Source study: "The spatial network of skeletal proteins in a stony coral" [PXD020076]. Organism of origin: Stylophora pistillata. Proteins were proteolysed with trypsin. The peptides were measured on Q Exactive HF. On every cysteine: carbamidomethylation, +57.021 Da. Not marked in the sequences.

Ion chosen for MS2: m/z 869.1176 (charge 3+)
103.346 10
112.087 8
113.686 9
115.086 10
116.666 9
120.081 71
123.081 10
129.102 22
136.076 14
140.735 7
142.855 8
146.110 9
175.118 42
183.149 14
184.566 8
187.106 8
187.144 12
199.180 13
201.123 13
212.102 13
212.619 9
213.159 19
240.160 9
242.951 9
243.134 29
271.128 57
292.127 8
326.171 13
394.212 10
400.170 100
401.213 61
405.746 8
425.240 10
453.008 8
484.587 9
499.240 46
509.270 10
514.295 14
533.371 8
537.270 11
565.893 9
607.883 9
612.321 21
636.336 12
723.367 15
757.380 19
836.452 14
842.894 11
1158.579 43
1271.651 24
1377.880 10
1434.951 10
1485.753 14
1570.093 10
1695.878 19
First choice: [+27.9949]-ELEVISPNPLDVISTNVNEIPER - fairly high, 90%
Modified residues: formylation on the N-terminus | Chemical formula: C113H185N29O41 | Calculated mass: 2604.3283 Da | Intensity explained: 58% | Bond coverage: 12 of 22 | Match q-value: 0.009 | Source protein: Hemicentin-1 (HMCN1, A0A2B4SKM3) | Protein positions: 604-626
Ion assignments: 400.170 -> b3 | 401.213 -> y3 | 271.128 -> b2 | 499.240 -> b4 | 1158.579 -> y10 | 175.118 -> y1 | 243.134 -> a2 | 1271.651 -> y11 | 612.321 -> b5 | 757.380 -> y6 | 213.159 -> VI internal | 1695.878 -> y15 | 1485.753 -> y13 | 514.295 -> y4 | 212.102 -> PN internal | 201.123 -> IS internal | 326.171 -> PLD internal | 636.336 -> y11++ | 425.240 -> PLDV internal | 112.087 -> immonium R-NH3